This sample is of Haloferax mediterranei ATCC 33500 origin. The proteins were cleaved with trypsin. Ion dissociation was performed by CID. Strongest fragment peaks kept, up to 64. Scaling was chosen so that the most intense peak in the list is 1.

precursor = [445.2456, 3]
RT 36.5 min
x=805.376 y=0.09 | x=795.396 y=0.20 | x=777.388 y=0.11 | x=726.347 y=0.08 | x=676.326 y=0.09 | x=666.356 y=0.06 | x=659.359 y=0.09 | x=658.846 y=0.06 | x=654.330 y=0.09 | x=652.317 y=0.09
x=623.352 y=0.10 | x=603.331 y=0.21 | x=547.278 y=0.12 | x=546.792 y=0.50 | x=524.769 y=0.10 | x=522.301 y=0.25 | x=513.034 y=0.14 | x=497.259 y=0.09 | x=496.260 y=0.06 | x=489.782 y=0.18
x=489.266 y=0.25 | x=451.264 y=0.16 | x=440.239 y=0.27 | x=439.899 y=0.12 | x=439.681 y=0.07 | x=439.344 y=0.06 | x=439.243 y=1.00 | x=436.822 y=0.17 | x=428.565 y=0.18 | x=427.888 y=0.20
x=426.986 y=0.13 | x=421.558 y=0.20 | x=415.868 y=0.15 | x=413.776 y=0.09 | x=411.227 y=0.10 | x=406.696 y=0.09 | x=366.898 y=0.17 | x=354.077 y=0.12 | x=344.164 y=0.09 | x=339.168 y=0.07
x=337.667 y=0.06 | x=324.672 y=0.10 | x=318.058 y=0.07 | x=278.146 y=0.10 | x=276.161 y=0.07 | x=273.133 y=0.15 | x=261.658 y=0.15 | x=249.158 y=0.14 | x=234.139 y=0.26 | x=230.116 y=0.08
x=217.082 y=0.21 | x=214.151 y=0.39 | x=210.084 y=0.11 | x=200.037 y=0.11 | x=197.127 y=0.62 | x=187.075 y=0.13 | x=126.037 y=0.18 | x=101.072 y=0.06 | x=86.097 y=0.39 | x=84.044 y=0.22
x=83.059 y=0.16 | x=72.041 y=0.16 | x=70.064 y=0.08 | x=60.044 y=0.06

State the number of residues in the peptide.
11 residues.

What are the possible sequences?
{"QIDRPTTAYIR": "99%"}

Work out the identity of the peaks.
451.264 = y3, 522.301 = y4, 261.658 = y4(2+), 623.352 = y5, 411.227 = y7(2+), 546.792 = y9(2+), 603.331 = y10(2+), 339.168 = b3-18, 795.396 = b7-17, 101.072 = a1, 214.151 = a2, 439.243 = precursor-18(3+), 70.064 = P immonium, 84.044 = Q-17 immonium, 86.097 = L/I immonium